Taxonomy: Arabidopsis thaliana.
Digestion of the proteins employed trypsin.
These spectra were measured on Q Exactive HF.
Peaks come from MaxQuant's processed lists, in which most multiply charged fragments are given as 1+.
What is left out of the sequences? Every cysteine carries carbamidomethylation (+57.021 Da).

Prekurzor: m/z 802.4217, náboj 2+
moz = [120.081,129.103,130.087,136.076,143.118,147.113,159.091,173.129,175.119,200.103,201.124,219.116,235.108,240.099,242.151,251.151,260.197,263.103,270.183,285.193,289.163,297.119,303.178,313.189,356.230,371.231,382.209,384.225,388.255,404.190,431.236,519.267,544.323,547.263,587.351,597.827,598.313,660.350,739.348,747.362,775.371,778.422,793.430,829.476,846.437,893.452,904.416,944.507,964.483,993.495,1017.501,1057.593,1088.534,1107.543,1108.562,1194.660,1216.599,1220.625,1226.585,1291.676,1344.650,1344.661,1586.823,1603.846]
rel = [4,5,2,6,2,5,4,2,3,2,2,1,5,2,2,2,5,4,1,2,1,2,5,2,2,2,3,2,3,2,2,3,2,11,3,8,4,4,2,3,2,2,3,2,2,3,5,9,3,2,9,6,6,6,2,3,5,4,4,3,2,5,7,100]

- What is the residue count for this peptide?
  14 residues long.

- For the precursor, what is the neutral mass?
  That works out to 1602.829 Da: (m/z − 1.00728) × 2.

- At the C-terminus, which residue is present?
  The residue is lysine (K).

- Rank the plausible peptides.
  [Gln->pyro-Glu]-QQGIHIDEIAQQLK - almost certain

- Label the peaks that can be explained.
  - y1-H2O, 129.103
- y1-NH3, 130.087
- y1, 147.113
- b2, 240.099
- y2, 260.197
- b3, 297.119
- int(IAQ), 313.189
- y3-NH3, 371.231
- y3, 388.255
- a5, 519.267
- b5, 547.263
- y5, 587.351
- y10++, 597.827
- b6, 660.350
- b7, 775.371
- precursor-H2O++, 793.430
- y7, 829.476
- b8, 904.416
- y8, 944.507
- b9, 1017.501
- y9, 1057.593
- b10, 1088.534
- y10, 1194.660
- b11, 1216.599
- b12, 1344.650
- precursor, 1603.846

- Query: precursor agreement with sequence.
  The calculated m/z is 802.4256, so the error is -4.8 ppm.

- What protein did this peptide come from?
  Replication protein A 32 kDa subunit A (RPA2A, Q9ZQ19), residues 233 to 246.

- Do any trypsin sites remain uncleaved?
  Missed sites: 0.

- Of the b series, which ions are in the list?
  b2, b3, b5, b6, b7, b8, b9, b10, b11 and b12.